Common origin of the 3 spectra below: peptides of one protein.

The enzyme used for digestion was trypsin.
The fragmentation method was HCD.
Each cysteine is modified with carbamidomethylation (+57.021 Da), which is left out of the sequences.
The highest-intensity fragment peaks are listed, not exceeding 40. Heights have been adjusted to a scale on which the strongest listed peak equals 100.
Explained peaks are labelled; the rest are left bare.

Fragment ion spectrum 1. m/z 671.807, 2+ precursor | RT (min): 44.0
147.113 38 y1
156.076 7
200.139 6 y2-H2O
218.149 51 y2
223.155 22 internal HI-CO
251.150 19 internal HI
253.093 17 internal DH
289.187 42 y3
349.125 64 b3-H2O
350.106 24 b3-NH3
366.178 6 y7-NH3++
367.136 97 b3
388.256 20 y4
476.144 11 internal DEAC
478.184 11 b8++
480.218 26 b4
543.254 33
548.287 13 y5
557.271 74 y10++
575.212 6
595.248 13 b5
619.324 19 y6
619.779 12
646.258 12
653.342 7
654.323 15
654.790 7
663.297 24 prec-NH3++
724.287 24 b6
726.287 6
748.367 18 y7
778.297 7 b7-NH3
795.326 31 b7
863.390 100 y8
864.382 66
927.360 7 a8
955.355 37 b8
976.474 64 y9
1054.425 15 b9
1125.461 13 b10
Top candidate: NDHIDEACVAAK, probability 99%

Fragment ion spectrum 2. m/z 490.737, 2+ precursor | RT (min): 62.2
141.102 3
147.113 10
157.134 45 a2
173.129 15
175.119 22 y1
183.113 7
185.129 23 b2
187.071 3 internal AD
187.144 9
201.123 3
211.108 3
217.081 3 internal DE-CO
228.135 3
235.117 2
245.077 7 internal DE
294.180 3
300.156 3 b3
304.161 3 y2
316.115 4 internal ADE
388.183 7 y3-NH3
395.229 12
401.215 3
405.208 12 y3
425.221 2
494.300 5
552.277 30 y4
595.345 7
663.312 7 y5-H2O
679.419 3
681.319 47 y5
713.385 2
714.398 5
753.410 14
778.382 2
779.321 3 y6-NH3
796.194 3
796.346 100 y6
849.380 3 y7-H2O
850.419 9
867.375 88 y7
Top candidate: IADEFTER, probability 99%
Likely interfering peptide: INGTTVTFK/2 at m/z 490.77, with 147.113 -> y1, 228.135 -> b2, 294.180 -> y2, 395.229 -> y3, 494.300 -> y4, 595.345 -> y5, 753.410 -> y7

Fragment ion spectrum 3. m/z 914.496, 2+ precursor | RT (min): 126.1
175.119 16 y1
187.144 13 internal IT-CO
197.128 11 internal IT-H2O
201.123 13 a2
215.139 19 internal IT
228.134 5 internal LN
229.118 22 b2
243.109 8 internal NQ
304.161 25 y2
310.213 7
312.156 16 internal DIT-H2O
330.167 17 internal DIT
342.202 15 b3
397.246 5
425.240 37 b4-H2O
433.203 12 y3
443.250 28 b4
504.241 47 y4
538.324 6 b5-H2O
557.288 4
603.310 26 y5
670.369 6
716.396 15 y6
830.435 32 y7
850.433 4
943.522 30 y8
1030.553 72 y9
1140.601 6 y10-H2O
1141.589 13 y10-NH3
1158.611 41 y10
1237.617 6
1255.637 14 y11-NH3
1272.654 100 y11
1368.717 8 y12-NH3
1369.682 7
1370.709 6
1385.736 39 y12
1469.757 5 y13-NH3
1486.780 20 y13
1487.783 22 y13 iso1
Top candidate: IDITLNQSLNLVAEER, probability 99%

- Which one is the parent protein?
  N-succinylglutamate 5-semialdehyde dehydrogenase (B9G79_17635, A0A1Z3NCT5, Bdellovibrio bacteriovorus).

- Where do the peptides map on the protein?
  NDHIDEACVAAK (48-59), IDITLNQSLNLVAEER (117-132), IADEFTER (303-310).

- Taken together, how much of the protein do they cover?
  36 out of 505 residues (7%).